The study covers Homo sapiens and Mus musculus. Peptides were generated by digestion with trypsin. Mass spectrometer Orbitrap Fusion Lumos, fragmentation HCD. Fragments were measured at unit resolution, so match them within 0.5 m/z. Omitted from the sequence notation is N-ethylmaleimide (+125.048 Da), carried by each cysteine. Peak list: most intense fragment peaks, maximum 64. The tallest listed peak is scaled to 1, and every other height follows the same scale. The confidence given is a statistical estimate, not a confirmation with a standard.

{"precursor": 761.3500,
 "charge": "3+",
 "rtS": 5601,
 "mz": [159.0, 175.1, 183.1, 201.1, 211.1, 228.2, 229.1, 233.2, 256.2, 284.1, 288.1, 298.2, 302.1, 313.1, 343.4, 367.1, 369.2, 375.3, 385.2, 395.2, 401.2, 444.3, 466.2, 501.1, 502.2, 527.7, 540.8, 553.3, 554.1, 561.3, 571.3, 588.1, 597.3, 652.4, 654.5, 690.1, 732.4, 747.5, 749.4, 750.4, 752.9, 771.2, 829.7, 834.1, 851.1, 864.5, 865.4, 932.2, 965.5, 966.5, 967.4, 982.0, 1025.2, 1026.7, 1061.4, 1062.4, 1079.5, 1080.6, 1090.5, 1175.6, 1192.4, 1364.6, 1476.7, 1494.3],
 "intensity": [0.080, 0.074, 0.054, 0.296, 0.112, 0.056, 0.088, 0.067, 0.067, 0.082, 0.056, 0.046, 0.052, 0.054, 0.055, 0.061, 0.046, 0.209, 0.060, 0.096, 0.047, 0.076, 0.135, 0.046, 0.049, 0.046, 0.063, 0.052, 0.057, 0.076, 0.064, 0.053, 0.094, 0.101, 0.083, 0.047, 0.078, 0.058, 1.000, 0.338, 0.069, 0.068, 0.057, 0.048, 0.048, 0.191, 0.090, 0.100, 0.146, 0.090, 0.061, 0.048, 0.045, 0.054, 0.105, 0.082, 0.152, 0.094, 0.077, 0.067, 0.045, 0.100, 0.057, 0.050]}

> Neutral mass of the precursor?
Using (m/z − 1.00728) × 3, the mass is 2281.028 Da.

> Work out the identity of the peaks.
159.0 → imm W
175.1 → y1
201.1 → a2
211.1 → b2-H2O
229.1 → b2
288.1 → a3
298.2 → b3-H2O
375.3 → y6++
385.2 → b4-H2O
395.2 → y3
466.2 → y4
561.3 → a5
571.3 → b5-H2O
652.4 → y5
654.5 → y11++
732.4 → y6-NH3
747.5 → y13++
749.4 → y6
750.4 → y6 M+1
864.5 → y7
865.4 → y7 M+1
965.5 → y8
966.5 → y8 M+1
1079.5 → y9
1080.6 → y9 M+1
1090.5 → b10
1364.6 → y12

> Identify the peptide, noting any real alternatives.
* EVSSWTVEGDINTDPWAGYR (confidence 0.99)

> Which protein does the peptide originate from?
Methionine aminopeptidase 1 (METAP1, P53582, Homo sapiens), residues 63 to 82.

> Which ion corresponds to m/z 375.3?
That peak, m/z 375.3, is y6++: the last 6 residues (PWAGYR), charge 2+.

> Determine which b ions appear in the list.
b2 and b10.